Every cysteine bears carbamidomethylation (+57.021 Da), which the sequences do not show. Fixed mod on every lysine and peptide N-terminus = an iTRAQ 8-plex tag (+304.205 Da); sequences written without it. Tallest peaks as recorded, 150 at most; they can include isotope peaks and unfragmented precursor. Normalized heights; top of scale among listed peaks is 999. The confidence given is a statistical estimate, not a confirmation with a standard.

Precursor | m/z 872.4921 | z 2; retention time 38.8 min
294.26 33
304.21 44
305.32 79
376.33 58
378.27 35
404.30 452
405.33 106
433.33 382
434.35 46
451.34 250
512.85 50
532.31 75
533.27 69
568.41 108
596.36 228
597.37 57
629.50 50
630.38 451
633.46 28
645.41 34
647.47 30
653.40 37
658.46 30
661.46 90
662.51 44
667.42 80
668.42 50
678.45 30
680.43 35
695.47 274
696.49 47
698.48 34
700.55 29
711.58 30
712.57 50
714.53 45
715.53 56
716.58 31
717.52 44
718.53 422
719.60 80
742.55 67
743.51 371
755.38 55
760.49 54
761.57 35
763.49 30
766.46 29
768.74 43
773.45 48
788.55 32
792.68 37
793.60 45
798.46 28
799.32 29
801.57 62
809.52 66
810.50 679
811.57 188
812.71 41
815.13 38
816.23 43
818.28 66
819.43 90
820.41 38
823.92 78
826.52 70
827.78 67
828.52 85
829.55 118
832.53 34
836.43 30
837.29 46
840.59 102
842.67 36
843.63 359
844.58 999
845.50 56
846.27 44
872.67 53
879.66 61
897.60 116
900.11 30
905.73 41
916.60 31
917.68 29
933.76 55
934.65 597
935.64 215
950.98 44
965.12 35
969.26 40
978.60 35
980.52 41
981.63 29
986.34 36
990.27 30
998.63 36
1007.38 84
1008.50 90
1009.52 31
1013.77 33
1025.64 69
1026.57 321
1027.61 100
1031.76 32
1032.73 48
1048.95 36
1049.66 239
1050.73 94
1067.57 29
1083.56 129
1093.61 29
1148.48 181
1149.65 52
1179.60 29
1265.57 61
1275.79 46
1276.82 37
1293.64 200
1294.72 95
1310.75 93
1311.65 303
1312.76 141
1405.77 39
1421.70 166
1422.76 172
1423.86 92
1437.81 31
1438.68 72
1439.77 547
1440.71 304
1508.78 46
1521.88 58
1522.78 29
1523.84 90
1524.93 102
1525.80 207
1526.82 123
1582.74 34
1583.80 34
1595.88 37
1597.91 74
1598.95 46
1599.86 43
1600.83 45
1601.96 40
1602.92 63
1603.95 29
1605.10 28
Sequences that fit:
  QYVDSEGPLK	0.99
Modifications: only the fixed ones
Formula: C64[13C]14H126N18[15N]2O24
Calculated mass: 1742.9664 Da
Error: +1.8 ppm
Intensity explained: 38%
Backbone bonds with an ion: 8 of 9
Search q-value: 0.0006
Observed mass: 1742.970 Da
Residues the ladder does not order: P8-L9
Peak labels:
mz,ion
451.34,y1
661.46,y3
718.53,y4
934.65,y6
1049.66,y7
1311.65,y9
433.33,b1
596.36,b2
695.47,b3
810.50,b4
897.60,b5
1026.57,b6
1083.56,b7
1293.64,b9
700.55,y4-H2O
829.55,y5-H2O
916.60,y6-H2O
678.45,b3-NH3
1008.50,b6-H2O
1275.79,b9-H2O
568.41,a2
667.42,a3
597.37,b2+i
662.51,y3+i
696.49,b3+i
719.60,y4+i
811.57,b4+i
935.64,y6+i
1027.61,b6+i
1050.73,y7+i
1276.82,b9-H2O+i
1312.76,y9+i

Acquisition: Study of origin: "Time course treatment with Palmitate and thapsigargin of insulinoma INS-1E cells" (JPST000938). The analysed material came from Rattus rattus. Digestion was done with trypsin. Run on LTQ Orbitrap Velos, fragmented with CID. Expect fragment mass errors of up to 0.5 m/z.